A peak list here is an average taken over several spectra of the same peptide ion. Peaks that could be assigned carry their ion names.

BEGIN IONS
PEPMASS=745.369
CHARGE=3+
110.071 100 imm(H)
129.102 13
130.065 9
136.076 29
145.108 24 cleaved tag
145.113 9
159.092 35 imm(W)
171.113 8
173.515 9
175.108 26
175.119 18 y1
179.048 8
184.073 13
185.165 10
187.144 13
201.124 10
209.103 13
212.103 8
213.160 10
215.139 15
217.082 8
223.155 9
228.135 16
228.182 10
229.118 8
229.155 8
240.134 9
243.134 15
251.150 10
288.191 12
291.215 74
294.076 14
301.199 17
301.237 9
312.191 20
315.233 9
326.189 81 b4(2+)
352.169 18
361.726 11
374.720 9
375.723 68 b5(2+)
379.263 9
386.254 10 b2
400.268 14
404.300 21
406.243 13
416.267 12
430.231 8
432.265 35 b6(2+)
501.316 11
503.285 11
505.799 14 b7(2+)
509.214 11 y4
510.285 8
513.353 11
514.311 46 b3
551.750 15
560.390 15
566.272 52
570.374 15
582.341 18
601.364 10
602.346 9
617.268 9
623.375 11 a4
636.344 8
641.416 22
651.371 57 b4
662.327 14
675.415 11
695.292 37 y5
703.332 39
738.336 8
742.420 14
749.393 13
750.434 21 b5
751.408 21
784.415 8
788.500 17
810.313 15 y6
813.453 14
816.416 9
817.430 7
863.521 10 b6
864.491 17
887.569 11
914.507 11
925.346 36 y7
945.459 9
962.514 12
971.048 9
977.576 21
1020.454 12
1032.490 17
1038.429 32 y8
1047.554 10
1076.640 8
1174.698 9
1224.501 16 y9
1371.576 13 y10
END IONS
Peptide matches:
  (itraq4)-QLQHVIFWLDDWSC(cam)SR [confident, 99%]
PTMs: an iTRAQ 4-plex tag on the N-terminus and carbamidomethylation on C14; Backbone bonds with an ion: 12 of 15; Order taken from the database: Q1-L2, S13-S15

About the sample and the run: Material from Plasmodium falciparum was analysed. The experiment used HCD for fragmentation.